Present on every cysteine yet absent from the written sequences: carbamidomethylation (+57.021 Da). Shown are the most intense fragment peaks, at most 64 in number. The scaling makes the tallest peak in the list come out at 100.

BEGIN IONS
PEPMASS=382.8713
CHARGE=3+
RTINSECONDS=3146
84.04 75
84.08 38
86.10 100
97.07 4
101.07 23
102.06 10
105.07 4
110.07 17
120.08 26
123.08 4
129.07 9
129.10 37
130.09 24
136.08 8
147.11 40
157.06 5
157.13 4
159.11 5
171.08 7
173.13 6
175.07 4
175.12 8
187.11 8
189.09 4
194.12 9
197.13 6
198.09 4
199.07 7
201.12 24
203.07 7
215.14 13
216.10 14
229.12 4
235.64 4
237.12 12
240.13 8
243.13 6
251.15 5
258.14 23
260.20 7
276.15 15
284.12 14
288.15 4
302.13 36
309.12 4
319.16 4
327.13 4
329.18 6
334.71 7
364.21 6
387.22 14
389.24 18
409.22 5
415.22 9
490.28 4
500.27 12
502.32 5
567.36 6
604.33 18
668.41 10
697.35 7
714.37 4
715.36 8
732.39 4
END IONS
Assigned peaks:
m/z 84.04: immonium E-H2O
m/z 84.08: immonium K-NH3
m/z 86.10: immonium L/I
m/z 101.07: immonium Q
m/z 102.06: immonium E
m/z 129.10: y1-H2O
m/z 130.09: y1-NH3
m/z 147.11: y1
m/z 159.11: a2
m/z 187.11: b2
m/z 258.14: y2-H2O
m/z 276.15: y2
m/z 284.12: b3-H2O
m/z 302.13: b3
m/z 329.18: int. IQS
m/z 387.22: a4
m/z 389.24: y3
m/z 415.22: b4
m/z 500.27: y4-NH3
m/z 604.33: y5
m/z 714.37: y6-H2O
m/z 715.36: y6-NH3
m/z 732.39: y6
Ranking:
#1 VSDIQSQLEK, 99%
Modifications: none; Chemical formula: C48H83N13O19; Theoretical neutral mass: 1145.5928 Da; Explained intensity: 64%; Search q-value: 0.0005; From protein: ATP-dependent RNA helicase DDX18 (Ddx18, Q8K363); Organism: Mus musculus

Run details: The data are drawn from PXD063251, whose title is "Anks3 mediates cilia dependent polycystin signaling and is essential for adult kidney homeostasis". The sample material stems from Mus musculus. Conditions of this sample: strain: Pkd1 flox/flox; Pax8rtTA; TetOCre; material: primary kidney cell culture; extract: anti-Anks3 immunoprecipitate, 75 kDa gel band. The protease used was trypsin. Instrument | Q Exactive Plus.